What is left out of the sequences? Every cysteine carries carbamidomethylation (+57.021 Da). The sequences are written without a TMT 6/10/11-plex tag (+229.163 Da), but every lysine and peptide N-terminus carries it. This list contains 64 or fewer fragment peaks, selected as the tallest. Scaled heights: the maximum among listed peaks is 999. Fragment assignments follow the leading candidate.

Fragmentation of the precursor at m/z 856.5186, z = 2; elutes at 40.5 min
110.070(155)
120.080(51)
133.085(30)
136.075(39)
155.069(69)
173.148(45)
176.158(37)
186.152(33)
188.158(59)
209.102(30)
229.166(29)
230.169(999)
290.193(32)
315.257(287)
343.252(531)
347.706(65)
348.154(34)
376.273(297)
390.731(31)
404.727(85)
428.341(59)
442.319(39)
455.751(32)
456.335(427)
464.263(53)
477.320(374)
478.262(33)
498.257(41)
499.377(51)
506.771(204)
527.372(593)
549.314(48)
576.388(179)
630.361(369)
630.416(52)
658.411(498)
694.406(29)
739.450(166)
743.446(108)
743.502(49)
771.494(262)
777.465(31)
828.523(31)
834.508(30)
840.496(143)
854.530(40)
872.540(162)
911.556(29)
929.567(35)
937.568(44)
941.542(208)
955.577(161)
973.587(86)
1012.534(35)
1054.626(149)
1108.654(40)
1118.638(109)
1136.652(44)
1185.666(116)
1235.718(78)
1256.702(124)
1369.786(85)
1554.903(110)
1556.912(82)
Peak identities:
376.27 → y1 +K
477.32 → y2 +T
576.39 → y3 +V
739.45 → y4 +Y
840.50 → y5 +T
941.54 → y6 +T
1054.63 → y7 +L
1185.67 → y8 +M
1256.70 → y9 +A
1369.79 → y10 +L
343.25 → b1 +L
456.34 → b2 +L
527.37 → b3 +A
658.41 → b4 +M
771.49 → b5 +L
872.54 → b6 +T
973.59 → b7 +T
1136.65 → b8 +Y
1235.72 → b9 +V
854.53 → b6-H2O
955.58 → b7-H2O
1118.64 → b8-H2O
315.26 → a1
428.34 → a2
499.38 → a3
630.42 → a4
743.50 → a5
1108.65 → a8
136.08 → imm Y
230.17 → intact tag
Leading candidate: LLAMLTTYVTK
Match probability: 99%
Mods: only the fixed ones; Chemical formula: C74[13C]8H140N14[15N]2O20S; Calculated monoisotopic mass: 1711.0360 Da; Error: -7.8 ppm; Share of listed intensity explained: 75%; Bond coverage: 10 of 10; Residues whose order the peaks leave open: none

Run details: The enzyme used for digestion was trypsin. The peptide ions were fragmented by HCD.